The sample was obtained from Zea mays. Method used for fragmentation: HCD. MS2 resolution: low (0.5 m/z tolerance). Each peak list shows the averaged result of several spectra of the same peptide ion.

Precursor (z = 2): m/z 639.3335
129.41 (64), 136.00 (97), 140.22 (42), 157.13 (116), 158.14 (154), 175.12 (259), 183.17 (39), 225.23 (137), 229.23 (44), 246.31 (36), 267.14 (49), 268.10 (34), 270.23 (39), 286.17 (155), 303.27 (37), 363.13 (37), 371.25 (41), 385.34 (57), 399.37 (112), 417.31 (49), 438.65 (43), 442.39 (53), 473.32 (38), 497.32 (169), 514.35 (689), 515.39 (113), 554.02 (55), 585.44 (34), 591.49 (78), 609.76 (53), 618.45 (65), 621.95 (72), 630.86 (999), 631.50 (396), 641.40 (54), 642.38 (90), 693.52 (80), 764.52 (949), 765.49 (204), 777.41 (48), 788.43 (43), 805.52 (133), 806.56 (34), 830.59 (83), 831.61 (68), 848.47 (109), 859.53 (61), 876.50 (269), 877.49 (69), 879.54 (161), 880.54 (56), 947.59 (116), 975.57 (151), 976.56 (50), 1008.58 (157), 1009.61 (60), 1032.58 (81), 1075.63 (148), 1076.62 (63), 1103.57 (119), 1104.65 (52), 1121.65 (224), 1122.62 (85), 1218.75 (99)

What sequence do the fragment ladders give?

The 2+ precursor at m/z 639.3335 corresponds to a neutral mass of 1276.652 Da.

From a start of water plus a proton (19.018), the y ions read from the C-terminal end:
y1 175.12: +156.10 = R
y2 246.31: +71.19 = A
y3 303.27: +56.96 = G
y5 473.32: +170.05 = possibly A + V, or G + L/I
y7 693.52: +220.20 = possibly G + Y
y8 764.52: +71.00 = A
y9 879.54: +115.02 = D
y10 1008.58: +129.04 = E
y11 1121.65: +113.07 = L/I
Remainder from the last y ion to MH+: 156.01 = R

The b series is read from the N-terminus and starts from a proton (1.007):
b2 270.23: +269.22 = possibly L/I + R
b3 399.37: +129.14 = E
b4 514.35: +114.98 = D
b5 585.44: +71.09 = A
b6 642.38: +56.94 = G
b7 805.52: +163.14 = Y
b8 876.50: +70.98 = A
b9 975.57: +99.07 = V
b10 1032.58: +57.01 = G
b11 1103.57: +70.99 = A
From the final b ion to the full peptide (MH+, water subtracted): 156.08 = R

The peptide assignment is RLEDAGYAVGAR, for which the calculated mass is 1276.652 Da. These steps cannot tell L from I.

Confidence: almost certain, 99%
Assigned peaks: {"y1-H2O": 157.13, "y1-NH3": 158.14, "y1": 175.12, "y2-NH3": 229.23, "y2": 246.31, "b2": 270.23, "y3-NH3": 286.17, "y3": 303.27, "a3": 371.25, "y4-NH3": 385.34, "b3": 399.37, "y5": 473.32, "b4-NH3": 497.32, "b4": 514.35, "b4 isotope": 515.39, "b5": 585.44, "y6-H2O": 618.45, "b6": 642.38, "y7": 693.52, "y8": 764.52, "y8 isotope": 765.49, "b7-NH3": 788.43, "b7": 805.52, "b7 isotope": 806.56, "a8": 848.47, "b8-NH3": 859.53, "b8": 876.50, "b8 isotope": 877.49, "y9": 879.54, "y9 isotope": 880.54, "a9": 947.59, "b9": 975.57, "b9 isotope": 976.56, "y10": 1008.58, "y10 isotope": 1009.61, "b10": 1032.58, "a11": 1075.63, "b11": 1103.57, "y11": 1121.65, "y11 isotope": 1122.62}